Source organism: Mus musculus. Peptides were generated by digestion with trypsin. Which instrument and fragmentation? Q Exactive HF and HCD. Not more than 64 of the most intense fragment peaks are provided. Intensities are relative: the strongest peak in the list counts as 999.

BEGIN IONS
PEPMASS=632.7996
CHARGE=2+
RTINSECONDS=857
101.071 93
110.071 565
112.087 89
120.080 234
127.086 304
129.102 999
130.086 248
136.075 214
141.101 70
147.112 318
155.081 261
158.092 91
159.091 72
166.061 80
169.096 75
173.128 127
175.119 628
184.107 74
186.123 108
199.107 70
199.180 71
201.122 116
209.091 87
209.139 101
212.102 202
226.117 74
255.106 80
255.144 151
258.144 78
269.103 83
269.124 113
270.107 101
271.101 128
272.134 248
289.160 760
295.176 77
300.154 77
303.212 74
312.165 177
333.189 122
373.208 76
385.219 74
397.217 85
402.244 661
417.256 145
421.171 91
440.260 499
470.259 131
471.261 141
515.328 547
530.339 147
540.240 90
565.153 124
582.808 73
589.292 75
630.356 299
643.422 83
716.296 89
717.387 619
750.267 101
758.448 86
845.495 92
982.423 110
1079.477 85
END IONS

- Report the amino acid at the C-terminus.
  Arginine, written R.

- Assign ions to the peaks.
  y2 at 289.160; y3 at 402.244; y1 at 175.119; y6 at 717.387; y4 at 515.328; y5 at 630.356; y2-NH3 at 272.134; internal GPG at 212.102; internal PGGC[Trioxidation]SD at 565.153; internal GPGG at 269.124; y9 at 982.423; b2 at 186.123; b8 at 750.267; y1-NH3 at 158.092; y10 2+ at 540.240; immonium R-NH3 at 112.087; b5 at 397.217; y10 at 1079.477; b2-NH3 at 169.096; y3-NH3 at 385.219

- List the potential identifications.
  1. KGPGGC[Trioxidation]SDLLNR (0.90)